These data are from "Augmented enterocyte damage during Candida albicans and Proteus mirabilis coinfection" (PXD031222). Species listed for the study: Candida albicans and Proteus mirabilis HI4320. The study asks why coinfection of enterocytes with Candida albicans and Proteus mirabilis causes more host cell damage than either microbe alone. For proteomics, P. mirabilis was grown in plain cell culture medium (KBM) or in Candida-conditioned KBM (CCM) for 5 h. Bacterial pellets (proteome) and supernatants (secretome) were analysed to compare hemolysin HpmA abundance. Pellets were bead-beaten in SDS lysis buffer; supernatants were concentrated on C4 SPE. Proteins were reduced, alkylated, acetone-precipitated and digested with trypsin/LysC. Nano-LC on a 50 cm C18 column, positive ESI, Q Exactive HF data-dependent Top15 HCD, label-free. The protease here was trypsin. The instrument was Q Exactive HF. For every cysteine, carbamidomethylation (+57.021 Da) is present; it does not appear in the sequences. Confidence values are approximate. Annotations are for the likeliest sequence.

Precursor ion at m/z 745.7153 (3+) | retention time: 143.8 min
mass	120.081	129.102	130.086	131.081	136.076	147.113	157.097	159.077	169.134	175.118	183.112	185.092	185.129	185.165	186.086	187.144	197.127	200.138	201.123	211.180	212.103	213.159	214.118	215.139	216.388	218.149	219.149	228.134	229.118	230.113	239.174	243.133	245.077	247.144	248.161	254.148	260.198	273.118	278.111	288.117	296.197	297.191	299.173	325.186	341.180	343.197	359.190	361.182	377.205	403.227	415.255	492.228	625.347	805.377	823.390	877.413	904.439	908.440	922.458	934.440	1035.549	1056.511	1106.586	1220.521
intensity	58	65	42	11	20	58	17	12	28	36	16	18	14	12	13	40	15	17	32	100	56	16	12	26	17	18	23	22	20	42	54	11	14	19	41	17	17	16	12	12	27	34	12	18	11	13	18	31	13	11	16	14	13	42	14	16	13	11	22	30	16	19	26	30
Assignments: 147.113: y1; 248.161: y2; 377.205: y3; 492.228: y4; 230.113: b3; 343.197: b4; 129.102: y1-H2O; 130.086: y1-NH3; 359.190: y3-H2O; 212.103: b3-H2O; 325.186: b4-H2O; 120.081: imm(F)
Sequence: GATIVFVDIRPDTMNLDETK [0.90]
Modifications: none; Theoretical neutral mass: 2234.1253 Da; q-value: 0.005; Observed mass: 2234.124 Da